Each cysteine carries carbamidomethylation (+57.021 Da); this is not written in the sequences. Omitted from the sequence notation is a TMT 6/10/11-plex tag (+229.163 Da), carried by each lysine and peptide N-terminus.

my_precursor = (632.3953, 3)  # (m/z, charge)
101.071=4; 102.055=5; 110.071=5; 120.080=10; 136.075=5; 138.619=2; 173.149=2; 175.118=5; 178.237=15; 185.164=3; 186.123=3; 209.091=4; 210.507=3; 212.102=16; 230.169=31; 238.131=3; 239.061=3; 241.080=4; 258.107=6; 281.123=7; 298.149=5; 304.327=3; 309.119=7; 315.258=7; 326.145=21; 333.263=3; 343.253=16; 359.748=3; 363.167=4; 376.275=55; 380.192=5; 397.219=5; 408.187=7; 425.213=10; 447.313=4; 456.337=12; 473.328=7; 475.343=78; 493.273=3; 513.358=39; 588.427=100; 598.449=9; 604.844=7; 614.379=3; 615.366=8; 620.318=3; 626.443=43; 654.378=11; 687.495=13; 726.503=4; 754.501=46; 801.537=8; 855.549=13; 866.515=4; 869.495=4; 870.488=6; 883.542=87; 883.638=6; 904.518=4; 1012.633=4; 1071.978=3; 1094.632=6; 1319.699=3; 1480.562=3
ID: ILGIQEPNNVIVK
Assignment confidence: 99%
Formula: C81[13C]8H153N19[15N]2O23 | Theoretical neutral mass: 1894.1657 Da | Matched intensity: 77% | Bonds covered: 11 of 12 | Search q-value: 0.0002 | Protein match: P-type domain-containing protein (MGAM, A0ABI7Z024) | Protein's organism: Felis catus | Observed mass: 1894.164 Da | Residues the ladder does not order: P7-N8
Ion assignments:
y3+: 588.43
b6+: 883.54
y2+: 475.34
y1+: 376.28
b5+: 754.50
b4+: 626.44
b3+: 513.36
tag ion: 230.17
internal PNN: 326.15
internal PN: 212.10
b1+: 343.25
a6+: 855.55
y4+: 687.50
b2+: 456.34
internal PNNV: 425.21
a4+: 598.45
y5+: 801.54
a1+: 315.26
internal QE: 258.11
b8+: 1094.63
imm E: 102.06
y7+: 1012.63
a5+: 726.50
b6-NH3+: 866.52
imm Q: 101.07

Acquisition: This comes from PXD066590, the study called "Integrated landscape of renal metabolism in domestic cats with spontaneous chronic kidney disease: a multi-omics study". The sample was prepared from Felis catus. Recorded for this sample: material: kidney cortex. Proteins were cut into peptides with trypsin. Analysis was carried out on Orbitrap Fusion Lumos.